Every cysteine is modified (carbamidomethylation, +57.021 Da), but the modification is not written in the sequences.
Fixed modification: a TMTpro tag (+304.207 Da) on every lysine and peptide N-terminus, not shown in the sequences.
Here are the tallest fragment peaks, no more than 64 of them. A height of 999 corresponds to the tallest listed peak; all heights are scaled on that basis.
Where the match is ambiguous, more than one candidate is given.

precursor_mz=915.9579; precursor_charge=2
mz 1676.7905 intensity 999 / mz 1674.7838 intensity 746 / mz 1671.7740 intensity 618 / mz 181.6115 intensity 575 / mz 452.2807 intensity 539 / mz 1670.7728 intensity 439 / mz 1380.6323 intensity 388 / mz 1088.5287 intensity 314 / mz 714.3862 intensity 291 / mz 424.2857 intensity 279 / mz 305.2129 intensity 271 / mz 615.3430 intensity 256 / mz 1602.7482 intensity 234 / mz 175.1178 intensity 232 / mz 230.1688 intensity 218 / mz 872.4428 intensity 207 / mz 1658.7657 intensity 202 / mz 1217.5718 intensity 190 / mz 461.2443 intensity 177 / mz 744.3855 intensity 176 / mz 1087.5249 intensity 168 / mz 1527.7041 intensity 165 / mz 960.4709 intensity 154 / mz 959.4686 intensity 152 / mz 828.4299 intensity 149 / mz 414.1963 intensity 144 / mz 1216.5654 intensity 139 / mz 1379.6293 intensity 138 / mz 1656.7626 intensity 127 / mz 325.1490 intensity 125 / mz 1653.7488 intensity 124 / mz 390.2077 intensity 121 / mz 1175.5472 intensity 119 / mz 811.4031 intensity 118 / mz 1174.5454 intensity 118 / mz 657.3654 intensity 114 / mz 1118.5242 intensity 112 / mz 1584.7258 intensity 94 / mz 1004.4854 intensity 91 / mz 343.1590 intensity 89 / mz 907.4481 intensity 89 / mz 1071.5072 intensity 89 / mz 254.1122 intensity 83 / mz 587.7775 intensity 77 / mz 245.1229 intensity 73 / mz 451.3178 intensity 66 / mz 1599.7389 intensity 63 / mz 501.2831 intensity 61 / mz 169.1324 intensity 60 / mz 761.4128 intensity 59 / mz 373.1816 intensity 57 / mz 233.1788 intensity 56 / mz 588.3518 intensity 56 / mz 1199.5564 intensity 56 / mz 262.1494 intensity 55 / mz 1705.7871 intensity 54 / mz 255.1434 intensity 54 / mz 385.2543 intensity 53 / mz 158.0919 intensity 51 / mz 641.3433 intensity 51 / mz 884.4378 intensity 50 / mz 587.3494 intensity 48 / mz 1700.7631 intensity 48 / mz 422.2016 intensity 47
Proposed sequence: FYEQMNGPVAGASR (very high)
Modifications: only the fixed ones
Precursor mass error: -2.3 ppm
Explained intensity: 39%
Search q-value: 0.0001
Order not shown by the fragments: P8-V9, G11-A12
Fragment assignments:
452.2807: b1
714.3862: y8
424.2857: a1
305.2129: cleaved tag
615.3430: b2
175.1178: y1
872.4428: b4
1217.5718: y12+i
461.2443: y5
744.3855: b3
1087.5249: y11
960.4709: y10+i
959.4686: y10
828.4299: y9
1216.5654: y12
1379.6293: y13
390.2077: y4
1175.5472: b7+i
811.4031: y9-NH3
1174.5454: b7
657.3654: y7
907.4481: precursor-NH3^2
245.1229: y2-NH3
373.1816: y4-NH3
262.1494: y2
158.0919: y1-NH3
587.3494: a2

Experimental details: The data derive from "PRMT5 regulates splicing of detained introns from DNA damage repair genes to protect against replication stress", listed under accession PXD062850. The biological material was derived from Homo sapiens. Recorded for this sample: material: Merkel cell carcinoma cells. The sample was digested using trypsin. These are HCD spectra acquired on Orbitrap Eclipse.